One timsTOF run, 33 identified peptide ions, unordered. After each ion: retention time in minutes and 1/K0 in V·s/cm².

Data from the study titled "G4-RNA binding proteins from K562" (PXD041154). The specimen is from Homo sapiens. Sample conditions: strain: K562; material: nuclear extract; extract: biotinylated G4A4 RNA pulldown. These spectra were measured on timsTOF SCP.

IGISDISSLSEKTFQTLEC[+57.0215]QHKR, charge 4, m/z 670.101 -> 1/K0 0.880, RT 35.5 min
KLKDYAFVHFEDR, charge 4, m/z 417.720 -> 1/K0 0.749, RT 21.3 min
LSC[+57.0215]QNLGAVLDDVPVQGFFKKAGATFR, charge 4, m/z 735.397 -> 1/K0 0.988, RT 40.8 min
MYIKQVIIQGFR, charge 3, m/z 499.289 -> 1/K0 0.820, RT 29.3 min
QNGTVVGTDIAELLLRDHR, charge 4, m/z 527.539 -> 1/K0 0.793, RT 35.6 min
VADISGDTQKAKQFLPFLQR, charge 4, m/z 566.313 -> 1/K0 0.812, RT 31.7 min
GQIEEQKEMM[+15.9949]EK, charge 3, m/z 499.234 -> 1/K0 0.738, RT 10.3 min
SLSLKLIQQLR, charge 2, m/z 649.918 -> 1/K0 1.001, RT 30.0 min
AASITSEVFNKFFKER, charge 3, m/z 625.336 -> 1/K0 0.868, RT 33.4 min
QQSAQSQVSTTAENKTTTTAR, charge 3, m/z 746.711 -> 1/K0 0.954, RT 11.3 min
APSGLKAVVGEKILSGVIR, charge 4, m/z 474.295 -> 1/K0 0.824, RT 29.3 min
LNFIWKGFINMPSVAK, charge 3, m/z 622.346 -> 1/K0 0.871, RT 39.9 min
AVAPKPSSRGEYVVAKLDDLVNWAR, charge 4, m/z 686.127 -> 1/K0 0.953, RT 34.1 min
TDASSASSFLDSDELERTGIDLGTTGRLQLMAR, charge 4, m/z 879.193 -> 1/K0 1.056, RT 38.8 min
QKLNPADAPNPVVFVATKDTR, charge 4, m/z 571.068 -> 1/K0 0.904, RT 24.2 min
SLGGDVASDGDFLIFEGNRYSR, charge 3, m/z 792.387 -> 1/K0 1.020, RT 35.2 min
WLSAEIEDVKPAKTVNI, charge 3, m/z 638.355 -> 1/K0 0.946, RT 29.7 min
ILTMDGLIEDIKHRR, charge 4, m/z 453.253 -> 1/K0 0.750, RT 31.6 min
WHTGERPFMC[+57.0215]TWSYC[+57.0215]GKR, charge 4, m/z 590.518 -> 1/K0 0.855, RT 22.3 min
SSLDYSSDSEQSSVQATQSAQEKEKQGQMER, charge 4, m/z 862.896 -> 1/K0 1.027, RT 16.5 min
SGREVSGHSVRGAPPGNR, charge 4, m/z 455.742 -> 1/K0 0.793, RT 6.7 min
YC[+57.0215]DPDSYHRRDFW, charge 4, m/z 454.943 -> 1/K0 0.729, RT 21.5 min
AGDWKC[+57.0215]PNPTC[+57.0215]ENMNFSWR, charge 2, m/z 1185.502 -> 1/K0 1.224, RT 28.4 min
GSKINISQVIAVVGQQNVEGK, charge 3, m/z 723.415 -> 1/K0 0.992, RT 32.9 min
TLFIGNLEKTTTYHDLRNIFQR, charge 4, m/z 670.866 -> 1/K0 0.916, RT 34.4 min
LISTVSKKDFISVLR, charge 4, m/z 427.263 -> 1/K0 0.795, RT 25.3 min
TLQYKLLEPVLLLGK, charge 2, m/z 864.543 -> 1/K0 1.140, RT 39.8 min
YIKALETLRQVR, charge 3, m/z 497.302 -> 1/K0 0.791, RT 21.5 min
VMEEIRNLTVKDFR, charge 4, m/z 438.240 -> 1/K0 0.781, RT 25.8 min
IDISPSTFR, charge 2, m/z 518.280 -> 1/K0 0.823, RT 24.8 min
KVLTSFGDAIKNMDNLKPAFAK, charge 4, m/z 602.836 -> 1/K0 0.909, RT 31.2 min
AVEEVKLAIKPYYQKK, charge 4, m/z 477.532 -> 1/K0 0.759, RT 18.3 min
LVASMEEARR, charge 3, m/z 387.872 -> 1/K0 0.718, RT 12.8 min